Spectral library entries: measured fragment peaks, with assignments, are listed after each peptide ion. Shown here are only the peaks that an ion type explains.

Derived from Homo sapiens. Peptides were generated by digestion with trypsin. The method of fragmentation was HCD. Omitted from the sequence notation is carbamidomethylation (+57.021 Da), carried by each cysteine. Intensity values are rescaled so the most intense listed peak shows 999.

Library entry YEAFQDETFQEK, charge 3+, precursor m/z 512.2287
101.071 232 imm Q
102.055 401 imm E
120.081 840 imm F
129.102 278 y1-H2O
130.086 138 y1-NH3
136.076 999 imm Y
147.113 242 y1
191.118 169 AF-CO internal
201.087 43 EA internal
213.086 41 ET-H2O internal
217.082 42 DE-CO internal
219.112 51 AF internal
221.127 58 TF-CO internal
227.065 63 DE-H2O internal
231.096 46 ET internal
244.092 103 QD internal
245.077 107 DE internal
249.122 52 TF internal
258.108 63 QE internal
258.144 174 y2-H2O
265.117 269 a2
276.154 175 y2
293.113 402 b2
364.149 348 b3
377.180 43 TFQ internal
386.202 151 y3-H2O
387.190 193 y3-NH3
391.159 42 FQD internal
404.213 110 y3
551.286 239 y4
652.330 307 y5
763.359 49 y6-H2O
781.367 118 y6
878.385 52 y7-H2O
896.397 106 y7
ID confidence: 0.99

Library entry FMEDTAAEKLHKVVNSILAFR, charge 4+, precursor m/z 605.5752
175.118 402 y1
201.123 86 SI internal
251.121 999 a2
266.160 140 HK internal
279.115 131 b2
393.224 208 y3
506.305 738 y4
619.392 172 y5
633.369 131 y11-H2O++
706.417 384 y6
820.475 590 y7
863.006 145 y15++
919.532 450 y8
949.058 135 y17++
1006.575 119 y18++
1018.607 561 y9
1146.705 138 y10
ID confidence: 0.99

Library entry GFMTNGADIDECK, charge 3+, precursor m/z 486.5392
101.071 113 GA-CO internal
102.055 313 imm E
104.053 276 imm M
120.081 970 imm F
129.066 101 GA internal
129.102 304 y1-H2O
130.086 183 y1-NH3
133.043 173 imm C(cam)
147.113 307 y1
177.102 867 a2
201.123 509 DI-CO internal
205.098 360 b2
216.098 113 TN internal
217.082 56 DE-CO internal
229.118 146 DI internal
233.094 159 MT internal
244.092 93 GAD internal
245.075 58 DE internal
307.143 508 y2
344.146 47 DID internal
357.176 40 GADI internal
405.105 59 DEC internal
418.176 243 y3-H2O
419.174 47 b4-H2O
533.216 50 b5-H2O
551.212 999 y4
590.236 121 b6-H2O
591.221 130 b6-NH3
608.249 98 b6
664.293 314 y5
779.324 550 y6
ID confidence: 0.99